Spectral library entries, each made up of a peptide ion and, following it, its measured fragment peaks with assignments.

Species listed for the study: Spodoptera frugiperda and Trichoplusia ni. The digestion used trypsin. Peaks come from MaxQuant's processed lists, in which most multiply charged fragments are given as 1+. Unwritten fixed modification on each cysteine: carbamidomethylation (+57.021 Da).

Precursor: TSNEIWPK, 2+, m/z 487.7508
129.102 25 y1-H2O
130.086 20 y1-NH3
136.076 20
143.081 26
147.113 69 y1
159.092 32 imm(W)
161.092 131 a2
172.116 98
175.119 39
185.092 16
189.087 70 b2
199.180 44
202.082 16
213.087 31
217.137 343
226.155 38 y2-H2O
244.093 55
244.166 250 y2
245.132 34
260.196 29
304.161 20
331.125 24 int(SNE)
357.177 80 int(NEI)
389.252 24
399.190 15
430.245 143 y3
432.175 21 b4
444.209 19 int(SNEI)
518.294 133
543.331 45 y4
633.321 203
672.370 75 y5
713.345 20
730.374 999
748.349 89
769.389 19 y6-NH3
786.415 147 y6
856.424 15 y7-NH3
861.442 13
873.446 90 y7
Assignment confidence: 0.99

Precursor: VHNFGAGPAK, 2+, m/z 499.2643
129.103 61 y1-H2O
130.087 46 y1-NH3
138.067 12
147.113 97 y1
164.118 28
166.061 265
209.140 145 a2
218.150 17 y2
220.108 166
235.082 14
236.151 17
237.135 481 b2
252.109 55 int(HN)
262.119 14 int(NF)
297.192 18 y3-H2O
315.203 132 y3
319.140 17 int(NFG)
351.177 117 b3
372.225 159 y4
399.178 14 int(HNF)
440.725 14
443.262 53 y5
470.250 14
490.258 14 parent-H2O++
527.237 17
584.255 60
597.278 13
598.268 19
626.305 19 b6
647.353 260 y7
657.336 21
666.305 17 b7-NH3
683.326 116 b7
724.344 11
726.360 17
727.349 13
743.384 22
744.367 93 y8-NH3
752.349 45
761.395 999 y8
772.361 35
851.417 24 b9
881.427 77 y9-NH3
898.454 981 y9
909.420 14
909.429 45
962.487 38
980.495 35
997.523 245 parent
Assignment confidence: 0.99

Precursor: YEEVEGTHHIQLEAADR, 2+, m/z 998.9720
147.392 148
147.415 207
147.430 68
154.063 50
175.120 98 y1
178.240 82
178.249 86
181.022 52
293.112 89 b2
376.934 62
393.568 66
422.159 86 b3
674.342 83 y6
738.872 76 y13++
802.399 83 y7
852.909 71 y15++
915.486 232 y8
1052.536 435 y9
1082.437 74 b9
1189.638 74
1347.679 86 y12
1476.729 94 y13
1637.759 77
1996.948 999
Assignment confidence: 0.99

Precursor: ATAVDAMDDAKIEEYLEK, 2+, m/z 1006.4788
124.006 62
129.102 117 y1-H2O
132.521 73
136.076 80 imm(Y)
147.113 97 y1
155.082 140 b2-H2O
161.786 67
173.092 103 b2
173.411 81
178.208 177
181.097 89
226.119 999 b3-H2O
232.943 83
244.129 310 b3
258.145 165 y2-H2O
276.155 115 y2
286.140 332 int(AVD)
315.203 134
389.236 141 y3
458.224 123 b5
611.043 98
810.393 129 y6
905.481 121
923.465 387 y7
924.482 122
997.964 102 parent-NH3++
1185.578 105
1352.665 143 y11
1483.704 336 y12
1554.733 285 y13
1669.746 801 y14
1768.741 92
2012.947 861
Assignment confidence: 0.99